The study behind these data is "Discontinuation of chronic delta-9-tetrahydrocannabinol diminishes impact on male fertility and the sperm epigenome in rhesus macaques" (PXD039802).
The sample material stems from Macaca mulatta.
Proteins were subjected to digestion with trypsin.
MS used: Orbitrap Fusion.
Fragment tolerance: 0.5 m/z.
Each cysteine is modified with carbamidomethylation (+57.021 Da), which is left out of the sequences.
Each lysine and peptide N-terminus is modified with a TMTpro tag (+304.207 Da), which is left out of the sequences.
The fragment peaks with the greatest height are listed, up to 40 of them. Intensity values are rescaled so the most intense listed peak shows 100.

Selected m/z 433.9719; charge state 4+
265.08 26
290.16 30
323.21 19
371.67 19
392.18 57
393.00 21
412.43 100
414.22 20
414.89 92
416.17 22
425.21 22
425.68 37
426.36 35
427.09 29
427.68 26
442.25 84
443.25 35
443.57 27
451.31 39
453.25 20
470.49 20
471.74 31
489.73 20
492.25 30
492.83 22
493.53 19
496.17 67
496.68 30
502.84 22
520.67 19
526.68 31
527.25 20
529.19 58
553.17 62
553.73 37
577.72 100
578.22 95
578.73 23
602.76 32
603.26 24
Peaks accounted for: b2(2+) (290.16), b3(2+) (371.67), y3 (392.18), y3+i (393.00), a1 (414.22), b1 (442.25), b1+i (443.25), b5(2+) (471.74), y8(2+) (496.17), y4 (529.19), b6(2+) (553.17), y9(2+) (577.72), b7(2+) (602.76)
Possible peptides: {"HHYSLYVHGCR": 0.99}
Mods: only the fixed ones
Calculated mass: 1731.8588 Da
Precursor mass error: -0.2 ppm
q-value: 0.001
Precursor neutral mass: 1731.858 Da
Order not shown by the fragments: S4-L5, G9-R11